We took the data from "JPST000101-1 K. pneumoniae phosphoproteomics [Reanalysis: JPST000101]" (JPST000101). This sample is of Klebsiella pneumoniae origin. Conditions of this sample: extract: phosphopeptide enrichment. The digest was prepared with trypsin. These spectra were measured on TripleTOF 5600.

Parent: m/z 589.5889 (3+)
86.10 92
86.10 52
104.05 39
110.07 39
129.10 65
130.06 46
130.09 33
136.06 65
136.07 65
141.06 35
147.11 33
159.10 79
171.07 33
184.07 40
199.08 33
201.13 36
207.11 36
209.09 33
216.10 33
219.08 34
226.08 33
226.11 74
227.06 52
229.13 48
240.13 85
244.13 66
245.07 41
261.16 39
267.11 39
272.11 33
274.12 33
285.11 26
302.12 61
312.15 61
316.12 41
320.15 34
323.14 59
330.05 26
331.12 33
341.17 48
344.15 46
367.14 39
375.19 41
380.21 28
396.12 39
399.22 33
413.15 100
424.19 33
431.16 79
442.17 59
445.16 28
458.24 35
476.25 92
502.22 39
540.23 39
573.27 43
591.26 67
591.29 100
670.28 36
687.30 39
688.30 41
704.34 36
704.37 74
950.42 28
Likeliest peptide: ASVEDWEDMIDTNNK [secure]
Modified residues: none; Formula: C73H111N19O30S; Calculated monoisotopic mass: 1765.7465 Da; Explained intensity: 29%; Bonds covered: 8 of 14; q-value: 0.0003
Peak annotations: 86.10 (Imm-L/I); 130.09 (y1-17); 240.13 (b3-18); 244.13 (y2-17); 261.16 (y2); 344.15 (internal VED); 375.19 (y3); 458.24 (y4-18); 476.25 (y4); 502.22 (b5); 540.23 (y9^2+); 573.27 (y5-18); 591.26 (y5); 670.28 (b6-18); 688.30 (b6); 704.37 (y6); 950.42 (y8)